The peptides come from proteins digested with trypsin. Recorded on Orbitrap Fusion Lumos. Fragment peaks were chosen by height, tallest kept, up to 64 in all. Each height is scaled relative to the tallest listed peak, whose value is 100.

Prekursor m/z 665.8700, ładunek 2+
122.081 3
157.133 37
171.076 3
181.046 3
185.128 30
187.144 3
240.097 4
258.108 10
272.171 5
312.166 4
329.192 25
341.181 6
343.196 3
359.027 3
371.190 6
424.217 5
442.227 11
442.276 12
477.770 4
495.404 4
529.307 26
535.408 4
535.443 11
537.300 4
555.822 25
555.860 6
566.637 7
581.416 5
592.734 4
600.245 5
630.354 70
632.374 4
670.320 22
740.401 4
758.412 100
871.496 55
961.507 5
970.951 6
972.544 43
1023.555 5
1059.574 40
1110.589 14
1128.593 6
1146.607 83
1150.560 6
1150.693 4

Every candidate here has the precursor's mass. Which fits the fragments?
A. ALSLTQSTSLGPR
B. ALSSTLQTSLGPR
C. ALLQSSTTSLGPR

B fits best. How many b and y ions match? 8 for A, 11 for B and 8 for C.

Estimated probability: 0.99
Peak identities:
- 272.17: y2
- 329.19: y3
- 442.28: y4
- 529.31: y5
- 630.35: y6
- 758.41: y7
- 871.50: y8
- 972.54: y9
- 1146.61: y11
- 185.13: b2
- 1059.57: b11
- 312.17: y3-NH3
- 740.40: y7-H2O
- 477.77: y9-H2O^2
- 1128.59: y11-H2O
- 341.18: b4-H2O
- 442.23: b5-H2O
- 157.13: a2
- 343.20: int. TLQ